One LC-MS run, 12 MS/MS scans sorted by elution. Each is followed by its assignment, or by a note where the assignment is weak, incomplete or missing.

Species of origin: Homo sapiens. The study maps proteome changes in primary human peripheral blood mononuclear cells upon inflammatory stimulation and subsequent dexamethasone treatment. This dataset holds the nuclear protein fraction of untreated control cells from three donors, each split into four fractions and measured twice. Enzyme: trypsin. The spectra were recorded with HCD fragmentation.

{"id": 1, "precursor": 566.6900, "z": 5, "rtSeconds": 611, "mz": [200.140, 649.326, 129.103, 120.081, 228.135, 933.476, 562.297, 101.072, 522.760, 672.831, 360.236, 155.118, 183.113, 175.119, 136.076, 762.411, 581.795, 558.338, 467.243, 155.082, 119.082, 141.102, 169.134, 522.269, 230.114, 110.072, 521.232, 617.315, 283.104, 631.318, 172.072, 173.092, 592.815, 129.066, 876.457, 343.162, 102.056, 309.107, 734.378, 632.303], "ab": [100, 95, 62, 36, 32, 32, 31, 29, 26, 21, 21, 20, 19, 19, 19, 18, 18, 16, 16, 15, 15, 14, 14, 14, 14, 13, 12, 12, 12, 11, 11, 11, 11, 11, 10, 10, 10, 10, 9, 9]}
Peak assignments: imm. Q at 101.07 | imm. E at 102.06 | y(1)-H2O at 129.10 | int. AT-H2O at 155.08 | int. GN at 172.07 | int. AT at 173.09 | a(2) at 200.14 | b(2) at 228.14 | int. TQ at 230.11 | b(3) at 343.16 | y(3) at 360.24 | y(9)(2+) at 467.24 | y(10)-H2O(2+) at 522.27 | y(10)-NH3(2+) at 522.76 | y(5) at 562.30 | y(11)(2+) at 581.80 | y(12)(2+) at 617.32 | y(6)-H2O at 631.32 | y(6)-NH3 at 632.30 | y(6) at 649.33 | y(13)-NH3(2+) at 672.83 | b(13)(2+) at 734.38 | y(7) at 762.41 | y(8) at 876.46 | y(9) at 933.48
Call: NIDPVKNKEINSDQATQGNISSDRGK picked at isotope +1 - 90%
Protein: Sister chromatid cohesion protein PDS5 homolog A (PDS5A, Q29RF7) | Residues: 1212-1237

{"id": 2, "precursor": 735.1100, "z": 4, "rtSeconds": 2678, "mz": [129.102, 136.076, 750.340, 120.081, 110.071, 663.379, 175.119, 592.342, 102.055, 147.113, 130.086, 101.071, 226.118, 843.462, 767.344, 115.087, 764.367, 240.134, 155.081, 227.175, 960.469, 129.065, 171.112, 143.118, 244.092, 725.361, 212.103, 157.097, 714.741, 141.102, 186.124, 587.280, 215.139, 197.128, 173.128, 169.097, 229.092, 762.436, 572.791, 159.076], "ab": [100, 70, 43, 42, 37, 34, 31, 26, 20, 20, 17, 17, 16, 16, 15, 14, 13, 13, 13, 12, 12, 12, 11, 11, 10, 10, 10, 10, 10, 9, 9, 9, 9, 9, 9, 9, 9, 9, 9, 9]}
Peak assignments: imm. Q at 101.07 | imm. E at 102.06 | y(1)-H2O at 129.10 | y(1)-NH3 at 130.09 | imm. Y at 136.08 | y(1) at 147.11 | b(6) at 587.28 | y(5) at 592.34 | y(6) at 663.38 | b(7) at 750.34 | y(7) at 762.44 | b(14)-H2O(2+) at 764.37 | b(9) at 960.47
Call: KTGQGDYPLNNELDKEQEDVASTTRK picked at isotope +1 - 45%; or KTGQGDYPLNN[Deamidated]ELDKEQEDVASTTRK - 20%; or KTGQGDYPLN[Deamidated]NELDKEQEDVASTTRK - 15%; or KTGQGDYPLNNELDKEQ[Deamidated]EDVASTTRK - 10%
Protein: E3 UFM1-protein ligase 1 (UFL1, O94874) | Residues: 745-770

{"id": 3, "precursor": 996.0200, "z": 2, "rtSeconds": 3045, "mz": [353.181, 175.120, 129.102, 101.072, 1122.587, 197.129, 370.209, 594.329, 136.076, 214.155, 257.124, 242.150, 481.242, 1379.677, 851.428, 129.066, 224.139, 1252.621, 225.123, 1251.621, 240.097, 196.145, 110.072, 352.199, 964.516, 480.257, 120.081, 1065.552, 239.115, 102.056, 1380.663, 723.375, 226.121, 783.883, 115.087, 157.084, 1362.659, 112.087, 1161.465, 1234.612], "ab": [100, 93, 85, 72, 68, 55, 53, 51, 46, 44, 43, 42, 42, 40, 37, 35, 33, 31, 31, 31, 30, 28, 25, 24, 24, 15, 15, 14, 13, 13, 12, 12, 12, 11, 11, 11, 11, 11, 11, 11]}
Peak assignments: a(1) at 101.07 | imm. E at 102.06 | imm. R-NH3 at 112.09 | imm. Y at 136.08 | y(1) at 175.12 | a(2) at 214.16 | b(2)-H2O at 224.14 | b(2)-NH3 at 225.12 | b(2) at 242.15 | int. QQ at 257.12 | b(3)-H2O at 352.20 | b(3)-NH3 at 353.18 | b(3) at 370.21 | b(4)-H2O at 480.26 | b(4)-NH3 at 481.24 | y(4) at 594.33 | y(5) at 723.38 | y(6) at 851.43 | y(7) at 964.52 | y(8) at 1065.55 | y(9) at 1122.59 | y(10)-NH3 at 1234.61 | y(10) at 1251.62 | y(10)+i at 1252.62 | y(11)-NH3 at 1362.66 | y(11) at 1379.68
Call: QLQQLQEGTLQEYQKR picked at isotope +1 - 90%
Protein: Sin3 histone deacetylase corepressor complex component SDS3 (SUDS3, Q9H7L9) | Residues: 83-98

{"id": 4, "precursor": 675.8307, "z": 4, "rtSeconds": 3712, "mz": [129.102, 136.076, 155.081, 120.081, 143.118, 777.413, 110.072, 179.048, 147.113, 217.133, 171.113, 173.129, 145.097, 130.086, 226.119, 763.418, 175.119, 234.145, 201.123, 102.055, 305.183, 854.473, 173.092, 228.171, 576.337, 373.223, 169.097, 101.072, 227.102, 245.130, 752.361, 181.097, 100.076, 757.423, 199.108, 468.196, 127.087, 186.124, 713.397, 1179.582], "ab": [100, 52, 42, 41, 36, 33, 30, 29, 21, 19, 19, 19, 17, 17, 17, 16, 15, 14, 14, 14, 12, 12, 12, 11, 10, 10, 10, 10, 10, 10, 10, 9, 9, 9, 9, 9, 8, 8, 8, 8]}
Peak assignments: imm. E at 102.06 | imm. H at 110.07 | imm. F at 120.08 | y(1)-H2O at 129.10 | y(1)-NH3 at 130.09 | imm. Y at 136.08 | int. VA-CO at 143.12 | a(2) at 145.10 | y(1) at 147.11 | b(2)-H2O at 155.08 | int. AP at 169.10 | int. VA at 171.11 | b(2) at 173.09 | int. TV-CO at 173.13 | int. GK at 186.12 | int. PE-CO at 199.11 | int. TV at 201.12 | int. PF-CO at 217.13 | b(3)-H2O at 226.12 | int. PE at 227.10 | y(2) at 234.15 | int. PF at 245.13 | y(3) at 305.18 | int. PFK at 373.22 | y(6) at 576.34 | y(7) at 713.40 | b(14)-H2O(2+) at 752.36 | y(11) at 1179.58
Call: ATAPFKYESPEN[Deamidated]GKSTMFHATVASK - 90%
Precursor mass error: +1.3 ppm | Protein: Myeloid cell nuclear differentiation antigen (MNDA, P41218) | Residues: 219-243

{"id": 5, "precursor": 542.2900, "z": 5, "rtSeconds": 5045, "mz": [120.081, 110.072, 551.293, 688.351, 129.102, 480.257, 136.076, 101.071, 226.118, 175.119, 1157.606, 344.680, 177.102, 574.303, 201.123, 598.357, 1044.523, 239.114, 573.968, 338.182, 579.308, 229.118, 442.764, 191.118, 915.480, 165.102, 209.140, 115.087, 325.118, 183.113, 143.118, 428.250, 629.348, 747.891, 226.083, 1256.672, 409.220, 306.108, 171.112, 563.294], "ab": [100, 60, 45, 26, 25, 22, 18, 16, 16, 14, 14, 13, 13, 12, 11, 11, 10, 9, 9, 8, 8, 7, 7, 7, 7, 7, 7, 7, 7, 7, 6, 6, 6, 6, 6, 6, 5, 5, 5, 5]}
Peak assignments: imm. Q at 101.07 | imm. H at 110.07 | imm. F at 120.08 | imm. Y at 136.08 | int. AV-CO at 143.12 | int. AV at 171.11 | y(1) at 175.12 | a(2) at 201.12 | int. PQ at 226.12 | b(2) at 229.12 | int. TH at 239.11 | y(2) at 338.18 | y(6)(2+) at 344.68 | y(3) at 409.22 | b(4) at 428.25 | y(4) at 480.26 | y(5) at 551.29 | int. PQTHV at 563.29 | y(15)(3+) at 573.97 | y(15)(3+)+i at 574.30 | y(10)(2+) at 579.31 | b(6) at 598.36 | y(6) at 688.35 | y(13)(2+) at 747.89 | y(8) at 915.48 | y(9) at 1044.52 | y(10) at 1157.61 | y(11) at 1256.67
Call: IDKAVAFQNPQTHVIENLHAAAYR picked at isotope +1 - 90%
Protein: Cytochrome b-c1 complex subunit 2, mitochondrial (UQCRC2, P22695) | Residues: 160-183

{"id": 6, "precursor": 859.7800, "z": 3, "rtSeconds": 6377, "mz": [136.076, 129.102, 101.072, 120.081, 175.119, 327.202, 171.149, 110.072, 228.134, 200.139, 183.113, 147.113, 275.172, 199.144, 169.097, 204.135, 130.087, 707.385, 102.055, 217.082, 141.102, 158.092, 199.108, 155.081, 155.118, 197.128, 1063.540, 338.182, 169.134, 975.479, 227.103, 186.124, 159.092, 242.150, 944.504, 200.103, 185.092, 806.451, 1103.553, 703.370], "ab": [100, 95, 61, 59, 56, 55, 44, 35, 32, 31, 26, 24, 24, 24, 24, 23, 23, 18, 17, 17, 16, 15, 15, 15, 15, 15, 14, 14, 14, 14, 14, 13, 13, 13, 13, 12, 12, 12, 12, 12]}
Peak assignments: imm. Q at 101.07 | imm. E at 102.06 | y(1)-H2O at 129.10 | y(1)-NH3 at 130.09 | imm. Y at 136.08 | y(1) at 147.11 | a(2) at 171.15 | y(2)-H2O at 186.12 | b(2) at 199.14 | y(2) at 204.14 | y(3) at 275.17 | b(3) at 327.20 | y(10) at 975.48
Call: VVQVYADTQEINLKADSEVAQAGK picked at isotope +1 - 90%
Protein: E3 ubiquitin-protein ligase TRIM33 (TRIM33, Q9UPN9) | Residues: 1044-1067

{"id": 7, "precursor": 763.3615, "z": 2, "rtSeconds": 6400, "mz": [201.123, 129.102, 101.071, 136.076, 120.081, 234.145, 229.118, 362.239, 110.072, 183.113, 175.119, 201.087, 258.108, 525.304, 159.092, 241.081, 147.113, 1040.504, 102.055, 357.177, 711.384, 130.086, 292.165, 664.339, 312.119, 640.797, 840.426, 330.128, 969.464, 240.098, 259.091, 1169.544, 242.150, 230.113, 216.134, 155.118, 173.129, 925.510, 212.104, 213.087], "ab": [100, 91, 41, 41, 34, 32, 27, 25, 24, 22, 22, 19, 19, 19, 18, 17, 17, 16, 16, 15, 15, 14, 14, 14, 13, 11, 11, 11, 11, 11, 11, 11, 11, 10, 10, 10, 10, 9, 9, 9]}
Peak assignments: imm. Q at 101.07 | imm. E at 102.06 | y(1)-H2O at 129.10 | y(1)-NH3 at 130.09 | imm. Y at 136.08 | y(1) at 147.11 | imm. W at 159.09 | int. EA at 201.09 | a(2) at 201.12 | y(2)-H2O at 216.13 | b(2) at 229.12 | int. QE-CO at 230.11 | y(2) at 234.15 | int. QE-H2O at 240.10 | int. EE-H2O at 241.08 | int. LQ at 242.15 | int. QE at 258.11 | int. EE at 259.09 | int. YK at 292.17 | int. EAE-H2O at 312.12 | int. EAE at 330.13 | b(3) at 357.18 | y(3) at 362.24 | y(4) at 525.30 | y(10)-NH3(2+) at 640.80 | y(5) at 711.38 | y(6) at 840.43 | y(7) at 969.46 | y(8) at 1040.50 | y(9) at 1169.54
Call: N[Deamidated]LQEAEEWYKSK - 99%
Precursor mass error: -0.8 ppm

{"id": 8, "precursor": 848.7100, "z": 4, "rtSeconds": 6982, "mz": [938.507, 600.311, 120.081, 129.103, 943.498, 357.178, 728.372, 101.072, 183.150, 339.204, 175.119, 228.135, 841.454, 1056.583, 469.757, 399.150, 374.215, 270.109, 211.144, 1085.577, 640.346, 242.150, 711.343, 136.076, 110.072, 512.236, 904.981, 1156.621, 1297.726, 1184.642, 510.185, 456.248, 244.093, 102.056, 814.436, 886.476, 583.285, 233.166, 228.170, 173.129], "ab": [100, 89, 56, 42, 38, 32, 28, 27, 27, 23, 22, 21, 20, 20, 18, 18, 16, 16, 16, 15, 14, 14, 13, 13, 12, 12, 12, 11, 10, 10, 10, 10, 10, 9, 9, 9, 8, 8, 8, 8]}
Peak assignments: imm. Q at 101.07 | imm. E at 102.06 | imm. H at 110.07 | imm. F at 120.08 | y(1) at 175.12 | int. PL-CO at 183.15 | int. PL at 211.14 | b(2) at 228.14 | int. VK at 228.17 | int. LQ at 242.15 | int. NE at 244.09 | int. PLQ at 339.20 | b(3) at 357.18 | y(3) at 374.22 | b(4) at 456.25 | y(8)(2+) at 469.76 | y(5)-NH3 at 583.29 | y(5) at 600.31 | y(6)-NH3 at 711.34 | y(6) at 728.37 | b(7) at 814.44 | y(7) at 841.45 | y(8) at 938.51 | y(9) at 1085.58 | y(10) at 1156.62
Call: INEVKTEISVESKHQTLQGLAFPLQPEAQR picked at isotope +1 - 90%
Protein: Twinfilin-2 (TWF2, Q6IBS0) | Residues: 159-188

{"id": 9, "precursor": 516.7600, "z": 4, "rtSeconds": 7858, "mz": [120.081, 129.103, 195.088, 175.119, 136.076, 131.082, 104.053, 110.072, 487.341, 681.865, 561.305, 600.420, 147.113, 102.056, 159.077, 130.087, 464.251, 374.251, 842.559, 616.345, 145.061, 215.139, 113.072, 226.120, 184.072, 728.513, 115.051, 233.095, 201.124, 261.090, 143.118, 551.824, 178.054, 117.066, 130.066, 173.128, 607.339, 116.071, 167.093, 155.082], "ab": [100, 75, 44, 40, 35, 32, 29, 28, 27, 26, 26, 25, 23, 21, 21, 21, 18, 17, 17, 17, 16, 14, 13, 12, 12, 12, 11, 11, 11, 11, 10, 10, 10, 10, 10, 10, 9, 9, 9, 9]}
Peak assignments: imm. E at 102.06 | imm. M at 104.05 | a(2) at 131.08 | b(2) at 159.08 | y(1) at 175.12 | y(3) at 374.25 | y(9)(2+) at 551.82 | y(5) at 600.42 | y(10)-H2O(2+) at 607.34 | y(10)(2+) at 616.35 | y(11)(2+) at 681.87 | y(6) at 728.51 | y(7) at 842.56
Call: ASSGGGGGGLMEEMNKLLAKR picked at isotope +1 - 90%
Protein: Ena/VASP-like protein (EVL, Q9UI08) | Residues: 258-278

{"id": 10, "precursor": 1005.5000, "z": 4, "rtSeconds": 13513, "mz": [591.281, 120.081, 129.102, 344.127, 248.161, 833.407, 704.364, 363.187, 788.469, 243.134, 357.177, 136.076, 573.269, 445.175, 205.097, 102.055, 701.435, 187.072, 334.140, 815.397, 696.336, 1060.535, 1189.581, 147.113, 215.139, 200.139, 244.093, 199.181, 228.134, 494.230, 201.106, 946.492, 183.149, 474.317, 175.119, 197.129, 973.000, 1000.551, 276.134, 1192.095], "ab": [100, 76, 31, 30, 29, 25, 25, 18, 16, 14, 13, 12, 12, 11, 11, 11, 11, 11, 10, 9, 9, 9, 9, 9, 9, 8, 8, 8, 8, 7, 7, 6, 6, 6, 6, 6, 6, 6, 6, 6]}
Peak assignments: imm. E at 102.06 | imm. F at 120.08 | y(1)-H2O at 129.10 | imm. Y at 136.08 | y(1) at 147.11 | int. GE at 187.07 | int. NI-CO at 200.14 | int. FG at 205.10 | int. EI-CO at 215.14 | int. NI at 228.13 | int. EI at 243.13 | int. EN at 244.09 | y(2) at 248.16 | int. FGA at 276.13 | int. FGE at 334.14 | int. PMD at 344.13 | int. IEN at 357.18 | y(3) at 363.19 | int. PMDT at 445.18 | y(4) at 494.23 | y(5)-H2O at 573.27 | y(5) at 591.28 | b(7) at 701.44 | y(6) at 704.36 | b(8) at 788.47 | y(7) at 833.41 | y(8) at 946.49 | b(18)(2+) at 973.00 | b(10) at 1000.55 | y(9) at 1060.54 | y(10) at 1189.58 | b(22)(2+) at 1192.10
Call: KVFVGGLSPDTSEEQIKEYFGAFGEIENIELPMDTK picked at isotope +1 - 90%
Protein: Heterogeneous nuclear ribonucleoprotein D-like (HNRNPDL, O14979) | Residues: 234-269

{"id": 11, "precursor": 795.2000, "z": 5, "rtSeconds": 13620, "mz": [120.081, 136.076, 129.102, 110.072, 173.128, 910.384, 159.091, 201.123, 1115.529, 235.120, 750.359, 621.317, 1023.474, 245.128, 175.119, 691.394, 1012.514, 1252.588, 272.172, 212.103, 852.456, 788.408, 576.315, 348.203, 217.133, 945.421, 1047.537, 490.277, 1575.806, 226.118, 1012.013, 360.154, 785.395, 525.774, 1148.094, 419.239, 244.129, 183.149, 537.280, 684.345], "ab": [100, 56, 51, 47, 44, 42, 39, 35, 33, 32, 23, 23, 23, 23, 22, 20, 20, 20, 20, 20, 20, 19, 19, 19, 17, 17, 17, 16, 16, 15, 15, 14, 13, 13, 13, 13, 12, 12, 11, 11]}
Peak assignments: imm. H at 110.07 | imm. F at 120.08 | imm. W at 159.09 | a(2) at 173.13 | y(1) at 175.12 | b(2) at 201.12 | int. NP at 212.10 | int. DK at 244.13 | int. PLH at 348.20 | y(5) at 537.28 | int. PLHID at 576.32 | y(6) at 684.35 | y(7) at 785.40 | y(14)(2+) at 788.41 | y(15)(2+) at 852.46 | y(8) at 945.42 | y(18)(2+) at 1012.01 | y(18)(2+)+i at 1012.51 | y(19)(2+) at 1047.54 | y(10) at 1115.53 | y(11) at 1252.59 | y(14) at 1575.81
Call: LSGDWNPLHIDPNFASLAGFDKPILHGLC[Carbamidomethyl]TFGFSAR picked at isotope +1 - 80%; or LSGDWNPLHIDPN[Deamidated]FASLAGFDKPILHGLC[Carbamidomethyl]TFGFSAR - 5%; or none of these - 15%
Protein: Peroxisomal multifunctional enzyme type 2 (HSD17B4, P51659) | Residues: 507-542

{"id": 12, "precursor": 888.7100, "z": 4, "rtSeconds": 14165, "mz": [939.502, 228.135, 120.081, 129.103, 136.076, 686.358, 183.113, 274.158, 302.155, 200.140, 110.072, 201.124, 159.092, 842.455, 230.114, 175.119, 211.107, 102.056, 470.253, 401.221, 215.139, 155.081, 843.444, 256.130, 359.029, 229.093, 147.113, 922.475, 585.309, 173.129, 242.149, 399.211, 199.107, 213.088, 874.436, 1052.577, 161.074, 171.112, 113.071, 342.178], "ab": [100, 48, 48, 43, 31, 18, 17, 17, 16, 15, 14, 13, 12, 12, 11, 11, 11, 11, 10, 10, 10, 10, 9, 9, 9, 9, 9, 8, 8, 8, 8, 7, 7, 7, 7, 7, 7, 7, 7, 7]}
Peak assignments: imm. E at 102.06 | imm. H at 110.07 | int. PG at 155.08 | int. IG at 171.11 | int. VT-CO at 173.13 | y(1) at 175.12 | int. VT-H2O at 183.11 | a(2) at 200.14 | int. VT at 201.12 | b(2)-NH3 at 211.11 | int. TI at 215.14 | b(2) at 228.14 | int. NN at 229.09 | int. LQ at 242.15 | int. LNN at 342.18 | y(3) at 399.21 | y(9)(2+) at 470.25 | y(5) at 585.31 | y(6) at 686.36 | y(8) at 842.46 | y(9)-NH3 at 922.48 | y(9) at 939.50 | y(10) at 1052.58
Call: LNIGDLQVTKETIEDVEEMLNNLPGVTSVHSR picked at isotope +1 - 85%; or none of these - 15%
Protein: 26S proteasome non-ATPase regulatory subunit 13 (PSMD13, Q9UNM6) | Residues: 123-154